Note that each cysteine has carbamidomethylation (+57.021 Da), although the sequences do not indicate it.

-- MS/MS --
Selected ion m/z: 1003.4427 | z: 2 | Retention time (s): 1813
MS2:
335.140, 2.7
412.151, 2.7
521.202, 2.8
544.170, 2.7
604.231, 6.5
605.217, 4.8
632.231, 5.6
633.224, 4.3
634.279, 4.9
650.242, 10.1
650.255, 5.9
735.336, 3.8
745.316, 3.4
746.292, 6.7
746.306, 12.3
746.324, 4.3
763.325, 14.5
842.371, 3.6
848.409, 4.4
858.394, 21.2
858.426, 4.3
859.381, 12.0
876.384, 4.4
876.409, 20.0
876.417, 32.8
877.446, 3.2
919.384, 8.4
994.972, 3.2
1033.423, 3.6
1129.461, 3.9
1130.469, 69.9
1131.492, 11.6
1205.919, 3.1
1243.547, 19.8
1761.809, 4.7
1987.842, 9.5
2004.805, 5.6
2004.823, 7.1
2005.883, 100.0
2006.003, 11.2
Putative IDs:
#1 EDANGYIIPNGENGDENGK (fairly confident, 90%)
Mods: none
Chemical formula: C82H124N24O35
Calculated monoisotopic mass: 2004.8661 Da
Error: +2.4 ppm
Matched intensity: 67%
Backbone bonds with an ion: 6 of 18
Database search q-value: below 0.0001
Measured neutral mass: 2004.871 Da
Order not fixed by the main ion series: E1-D2, A3-Y6, G11-K19
Annotation:
y9: 919.384
y10: 1033.423
y11: 1130.469
y12: 1243.547
y17: 1761.809
b6: 650.242
b7: 763.325
b8: 876.409
b4-H2O: 412.151
b6-H2O: 632.231
b6-NH3: 633.224
b7-H2O: 745.316
b7-NH3: 746.292
b8-H2O: 858.394
b8-NH3: 859.381
a8: 848.409
p: 2005.883

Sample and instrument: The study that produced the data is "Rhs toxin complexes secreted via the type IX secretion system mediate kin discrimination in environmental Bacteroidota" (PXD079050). The sample comes from Chryseobacterium nematophagum. Sample details: material: culture supernatant (secreted proteins); genotype: wild type; time: overnight culture; extract: TCA precipitation. Digested with trypsin. Spectrometer: timsTOF HT.